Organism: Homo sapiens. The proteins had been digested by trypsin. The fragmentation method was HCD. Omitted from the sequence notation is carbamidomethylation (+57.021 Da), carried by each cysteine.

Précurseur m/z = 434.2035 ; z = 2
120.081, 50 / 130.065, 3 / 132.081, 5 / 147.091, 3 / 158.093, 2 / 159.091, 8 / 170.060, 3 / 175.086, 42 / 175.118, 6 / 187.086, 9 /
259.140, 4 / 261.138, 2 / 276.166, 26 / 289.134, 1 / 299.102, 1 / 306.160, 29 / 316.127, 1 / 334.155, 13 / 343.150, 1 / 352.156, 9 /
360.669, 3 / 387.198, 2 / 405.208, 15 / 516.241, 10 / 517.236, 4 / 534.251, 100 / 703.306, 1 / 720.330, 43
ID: FWEETR 99%
Theoretical neutral mass: 866.3923 Da; Precursor mass error: +0.2 ppm; Share of listed intensity explained: 81%; From protein: Forkhead box protein R2 (FOXR2, Q6PJQ5); Taxon: Homo sapiens; Neutral mass: 866.392 Da; Order not fixed by the main ion series: none
Peak labels:
m/z 120.081: immonium F
m/z 158.093: y1-NH3
m/z 159.091: immonium W
m/z 175.118: y1
m/z 259.140: y2-NH3
m/z 276.166: y2
m/z 306.160: a2
m/z 316.127: WE internal
m/z 334.155: b2
m/z 352.156: y5-NH3++
m/z 360.669: y5++
m/z 387.198: y3-H2O
m/z 405.208: y3
m/z 516.241: y4-H2O
m/z 534.251: y4
m/z 703.306: y5-NH3
m/z 720.330: y5